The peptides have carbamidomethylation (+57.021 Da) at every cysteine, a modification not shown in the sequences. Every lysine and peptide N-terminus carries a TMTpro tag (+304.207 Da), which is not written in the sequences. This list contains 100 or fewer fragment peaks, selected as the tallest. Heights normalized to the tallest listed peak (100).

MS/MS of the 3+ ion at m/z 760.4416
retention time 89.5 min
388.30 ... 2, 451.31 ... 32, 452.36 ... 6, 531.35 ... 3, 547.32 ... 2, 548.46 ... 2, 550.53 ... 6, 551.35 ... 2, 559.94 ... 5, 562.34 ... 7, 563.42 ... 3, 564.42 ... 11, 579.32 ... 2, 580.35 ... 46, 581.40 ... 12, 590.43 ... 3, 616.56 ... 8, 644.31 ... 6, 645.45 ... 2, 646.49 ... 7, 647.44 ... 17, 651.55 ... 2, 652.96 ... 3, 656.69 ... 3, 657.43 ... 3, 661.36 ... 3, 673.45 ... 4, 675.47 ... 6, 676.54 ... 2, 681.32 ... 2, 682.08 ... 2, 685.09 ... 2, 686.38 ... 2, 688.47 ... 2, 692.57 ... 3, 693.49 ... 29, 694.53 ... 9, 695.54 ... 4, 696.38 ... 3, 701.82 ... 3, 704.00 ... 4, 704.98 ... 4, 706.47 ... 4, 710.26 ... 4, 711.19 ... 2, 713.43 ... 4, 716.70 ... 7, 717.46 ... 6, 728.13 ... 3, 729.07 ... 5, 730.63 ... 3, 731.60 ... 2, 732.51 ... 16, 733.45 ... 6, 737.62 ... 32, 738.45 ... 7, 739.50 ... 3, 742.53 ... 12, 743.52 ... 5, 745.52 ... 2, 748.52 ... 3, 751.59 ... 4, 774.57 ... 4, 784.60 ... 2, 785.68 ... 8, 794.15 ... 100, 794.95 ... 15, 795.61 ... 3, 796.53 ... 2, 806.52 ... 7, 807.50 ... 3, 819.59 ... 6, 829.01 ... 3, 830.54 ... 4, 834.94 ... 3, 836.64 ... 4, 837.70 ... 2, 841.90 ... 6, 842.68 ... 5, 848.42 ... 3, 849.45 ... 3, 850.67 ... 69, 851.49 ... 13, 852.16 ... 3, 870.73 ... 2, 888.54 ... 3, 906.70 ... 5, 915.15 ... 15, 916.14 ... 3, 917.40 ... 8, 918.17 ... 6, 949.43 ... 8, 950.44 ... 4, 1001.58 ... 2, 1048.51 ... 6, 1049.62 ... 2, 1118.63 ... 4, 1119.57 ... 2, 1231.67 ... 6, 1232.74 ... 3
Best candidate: INEINTEINQLIEK
Estimated confidence: almost certain, 99%
PTMs: only the fixed ones | Elemental formula: C88[13C]14H173N21[15N]4O32 | Monoisotopic mass: 2278.3030 Da | Error: +0.0 ppm | Explained intensity: 49% | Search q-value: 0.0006 | Organism: Homo sapiens | Neutral mass: 2278.303 Da | Order not shown by the fragments: I1-E3, T6-E7, N9-Q10
Assigned peaks: 794.15: b11 2+; 850.67: b12 2+; 580.35: y2; 451.31: y1; 737.62: b10 2+; 693.49: y3; 915.15: b13 2+; 694.53: y3 isotope; 806.52: y4; 452.36: y1 isotope; 1231.67: b8; 774.57: b4; 1118.63: b7; 888.54: b5; 807.50: y4 isotope; 661.36: b3; 1232.74: b8 isotope; 1119.57: b7 isotope

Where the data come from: The biological material was derived from Homo sapiens. Digestion was done with trypsin. Instrument: Orbitrap Eclipse, CID. Expect fragment mass errors of up to 0.5 m/z.